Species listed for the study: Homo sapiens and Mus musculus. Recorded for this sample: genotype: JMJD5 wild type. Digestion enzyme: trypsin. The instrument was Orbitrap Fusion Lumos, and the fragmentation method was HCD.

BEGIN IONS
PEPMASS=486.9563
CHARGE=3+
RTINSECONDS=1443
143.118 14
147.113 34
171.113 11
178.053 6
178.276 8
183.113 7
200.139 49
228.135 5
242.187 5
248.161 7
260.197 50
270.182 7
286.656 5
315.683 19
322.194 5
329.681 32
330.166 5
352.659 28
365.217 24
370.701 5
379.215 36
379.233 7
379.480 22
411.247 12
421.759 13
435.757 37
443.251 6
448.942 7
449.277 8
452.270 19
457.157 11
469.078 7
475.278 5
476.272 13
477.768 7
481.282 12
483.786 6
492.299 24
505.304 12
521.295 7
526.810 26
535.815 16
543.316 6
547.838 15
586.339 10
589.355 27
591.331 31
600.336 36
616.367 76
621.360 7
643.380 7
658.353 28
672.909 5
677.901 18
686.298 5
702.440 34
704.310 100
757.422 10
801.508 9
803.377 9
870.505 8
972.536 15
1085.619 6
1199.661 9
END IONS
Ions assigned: 147.113 [y1 +K], 260.197 [y2 +I], 476.272 [y4 +SE], 589.355 [y5 +L], 702.440 [y6 +I], 801.508 [y7 +V], 547.838 [y9++ +RH], 616.367 [y10++ +H], 411.247 [y10+++], 672.909 [y11++ +I], 448.942 [y11+++], 228.135 [b2 +NI], 521.295 [b4 +HR], 658.353 [b5 +H], 329.681 [b5++], 757.422 [b6 +V], 379.215 [b6++], 870.505 [b7 +I], 435.757 [b7++], 492.299 [b8++ +L], 535.815 [b9++ +S], 1199.661 [b10 +E], 600.336 [b10++], 242.187 [y2-H2O], 370.701 [b6-NH3++], 483.786 [b8-NH3++], 526.810 [b9-H2O++], 591.331 [b10-H2O++], 200.139 [a2], 481.282 [parent-NH3+++], 330.166 [LSE internal], 443.251 [ILSE internal], 449.277 [y11+++ M+1]
Sequence: NIHRHVILSEIK
Confidence: very high
Other candidates: none close
Error: +0.3 ppm | Matched intensity: 61% | Cleavages seen: 11 of 11 | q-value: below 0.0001